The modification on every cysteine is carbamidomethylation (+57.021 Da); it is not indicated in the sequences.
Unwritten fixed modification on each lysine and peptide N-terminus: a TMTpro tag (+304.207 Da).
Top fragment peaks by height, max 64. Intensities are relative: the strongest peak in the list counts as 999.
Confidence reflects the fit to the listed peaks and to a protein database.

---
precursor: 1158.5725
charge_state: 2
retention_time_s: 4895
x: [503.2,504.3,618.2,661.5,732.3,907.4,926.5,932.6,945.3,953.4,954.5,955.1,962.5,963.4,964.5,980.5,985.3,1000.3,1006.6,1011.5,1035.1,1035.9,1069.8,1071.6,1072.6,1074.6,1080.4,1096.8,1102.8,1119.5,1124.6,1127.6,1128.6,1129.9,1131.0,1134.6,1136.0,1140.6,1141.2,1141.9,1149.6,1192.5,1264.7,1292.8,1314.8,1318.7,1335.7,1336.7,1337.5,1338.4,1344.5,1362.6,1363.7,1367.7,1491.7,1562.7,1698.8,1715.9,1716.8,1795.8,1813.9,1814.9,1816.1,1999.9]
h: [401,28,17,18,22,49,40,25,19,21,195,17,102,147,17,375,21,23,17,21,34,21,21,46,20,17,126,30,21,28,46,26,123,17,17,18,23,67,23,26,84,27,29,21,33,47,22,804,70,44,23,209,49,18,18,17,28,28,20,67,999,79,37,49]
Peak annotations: y5+ (503.2); y6+ (618.2); y9+ (980.5); y11+ (1192.5); y13+ (1362.6); b4+ (661.5); b5+ (732.3); b7+ (954.5); b8+ (1011.5); b9+ (1124.6); b11+ (1336.7); b14+ (1698.8); b15+ (1813.9); b17+ (1999.9); y9-H2O+ (962.5); y9-NH3+ (963.4); y13-H2O+ (1344.5); b11-H2O+ (1318.7); b15-H2O+ (1795.8); a7+ (926.5); a9+ (1096.8); p-H2O++ (1149.6); y5+ isotope (504.3); y9-NH3+ isotope (964.5); b11+ isotope (1337.5); y13+ isotope (1363.7); b15+ isotope (1814.9)
Leading candidate: SLGVAAEGLPDQYADGEAAR and a sodium ion in place of a proton (+21.982 Da), position not fixed by the fragments
Match confidence: 90%

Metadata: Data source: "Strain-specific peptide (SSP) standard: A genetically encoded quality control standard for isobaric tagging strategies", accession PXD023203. The sample was taken from Mus musculus. Sample details: material: liver; mixed channels: liver from 8 mouse strains (129S1/SvImJ, A/J, C57BL/6J, CAST/EiJ, NOD/ShiLtJ, NZO/HlLtJ, PWK/PhJ, WSB/EiJ). Digest: trypsin. Spectra were acquired by CID fragmentation; the instrument was Orbitrap Eclipse. Low-resolution MS/MS; allow 0.5 m/z on fragment masses.